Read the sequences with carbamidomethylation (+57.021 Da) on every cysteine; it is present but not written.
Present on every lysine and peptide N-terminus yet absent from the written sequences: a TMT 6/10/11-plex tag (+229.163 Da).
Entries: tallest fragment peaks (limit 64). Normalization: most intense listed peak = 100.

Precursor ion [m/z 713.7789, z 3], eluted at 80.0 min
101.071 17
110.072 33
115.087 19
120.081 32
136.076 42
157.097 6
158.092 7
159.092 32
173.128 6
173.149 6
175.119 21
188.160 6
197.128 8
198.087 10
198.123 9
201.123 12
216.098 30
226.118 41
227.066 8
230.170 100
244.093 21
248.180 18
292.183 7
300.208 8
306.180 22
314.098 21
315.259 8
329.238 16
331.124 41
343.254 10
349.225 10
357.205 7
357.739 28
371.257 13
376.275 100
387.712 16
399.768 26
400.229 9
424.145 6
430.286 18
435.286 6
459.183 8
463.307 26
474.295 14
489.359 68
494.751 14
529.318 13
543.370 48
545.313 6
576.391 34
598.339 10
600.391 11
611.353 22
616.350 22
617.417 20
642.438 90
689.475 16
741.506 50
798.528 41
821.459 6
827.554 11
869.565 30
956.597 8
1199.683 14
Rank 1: VTLVVGASQDIIPQLK [0.99]
Mods: only the fixed ones
Molecular formula: C92[13C]8H173N21[15N]2O27
Error: +3.2 ppm
Bonds covered: 14 of 15
Species: Homo sapiens
Peaks accounted for: 376.275 is y1 | 489.359 is y2 | 617.417 is y3 | 357.739 is y4++ | 827.554 is y5 | 329.238 is b1 | 430.286 is b2 | 543.370 is b3 | 642.438 is b4 | 741.506 is b5 | 798.528 is b6 | 869.565 is b7 | 956.597 is b8 | 1199.683 is b10 | 600.391 is y3-NH3 | 349.225 is y4-NH3++ | 198.087 is int(GAS-H2O) | 216.098 is int(GAS) | 331.124 is int(SQD) | 101.071 is imm Q | 230.170 is intact tag

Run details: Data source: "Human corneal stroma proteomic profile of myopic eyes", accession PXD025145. Sample source (organism): Homo sapiens. Cross-sectional case-control study comparing the corneal stroma proteome of eyes with low versus high myopia, using lenticules removed during small incision lenticule extraction surgery. Nine eyes per group were pooled into three mixtures per group, labelled with TMT and analysed together in one multiplex split into fractions; key proteins were validated by PRM. Recorded for this sample: run type: fraction series; material: corneal stroma tissue (surgical lenticule); clinical group: myopia; tmt channels: low myopia (3 pools) and high myopia (3 pools); fraction: fraction 14. Digest: trypsin. Instrument used: Q Exactive. Fragmentation used: HCD.